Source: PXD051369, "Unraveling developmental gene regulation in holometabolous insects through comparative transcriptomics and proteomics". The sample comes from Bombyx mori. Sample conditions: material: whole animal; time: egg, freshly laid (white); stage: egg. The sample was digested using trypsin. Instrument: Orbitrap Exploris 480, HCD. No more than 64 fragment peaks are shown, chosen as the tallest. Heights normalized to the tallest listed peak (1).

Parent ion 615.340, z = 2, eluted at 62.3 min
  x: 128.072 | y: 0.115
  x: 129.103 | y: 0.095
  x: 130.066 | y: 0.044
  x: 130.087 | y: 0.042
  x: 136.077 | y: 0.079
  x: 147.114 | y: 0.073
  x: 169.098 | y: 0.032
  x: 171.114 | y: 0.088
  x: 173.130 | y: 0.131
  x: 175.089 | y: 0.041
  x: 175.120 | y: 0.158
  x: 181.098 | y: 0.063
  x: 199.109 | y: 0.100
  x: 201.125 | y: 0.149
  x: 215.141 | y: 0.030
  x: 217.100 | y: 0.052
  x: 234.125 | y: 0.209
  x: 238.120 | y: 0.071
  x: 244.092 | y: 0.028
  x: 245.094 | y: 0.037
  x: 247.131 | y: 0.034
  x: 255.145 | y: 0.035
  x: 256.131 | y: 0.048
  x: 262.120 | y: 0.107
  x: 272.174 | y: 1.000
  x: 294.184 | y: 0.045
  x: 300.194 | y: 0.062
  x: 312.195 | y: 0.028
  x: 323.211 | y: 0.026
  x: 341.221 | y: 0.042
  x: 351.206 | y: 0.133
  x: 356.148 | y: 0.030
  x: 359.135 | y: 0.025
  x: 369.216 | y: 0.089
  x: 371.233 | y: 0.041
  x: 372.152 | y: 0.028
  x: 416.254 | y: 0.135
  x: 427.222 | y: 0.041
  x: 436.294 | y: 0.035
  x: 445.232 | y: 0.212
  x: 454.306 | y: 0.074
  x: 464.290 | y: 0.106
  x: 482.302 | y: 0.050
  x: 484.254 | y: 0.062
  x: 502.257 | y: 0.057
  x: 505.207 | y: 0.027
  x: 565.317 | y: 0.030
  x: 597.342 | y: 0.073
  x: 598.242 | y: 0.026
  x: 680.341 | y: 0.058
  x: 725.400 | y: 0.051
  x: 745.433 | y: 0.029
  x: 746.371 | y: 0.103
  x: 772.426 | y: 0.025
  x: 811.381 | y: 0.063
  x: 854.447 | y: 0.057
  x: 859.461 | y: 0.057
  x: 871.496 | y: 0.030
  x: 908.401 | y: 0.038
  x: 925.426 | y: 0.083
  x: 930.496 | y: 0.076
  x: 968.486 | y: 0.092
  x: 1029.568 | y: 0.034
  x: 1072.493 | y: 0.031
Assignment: SLVAISQDPATK
P(correct): 90%
Also possible: -
Theoretical neutral mass: 1228.6663 Da
Cleavages seen: 6 of 11
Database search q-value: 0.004
Order not fixed by the main ion series: S1-L2, S6-D8, P9-T11
Identified fragments: y1 at 147.114, y4 at 416.254, y7 at 746.371, y8 at 859.461, y9 at 930.496, y10 at 1029.568, b2 at 201.125, b3 at 300.194, b4 at 371.233, y1-H2O at 129.103, y1-NH3 at 130.087, a2 at 173.130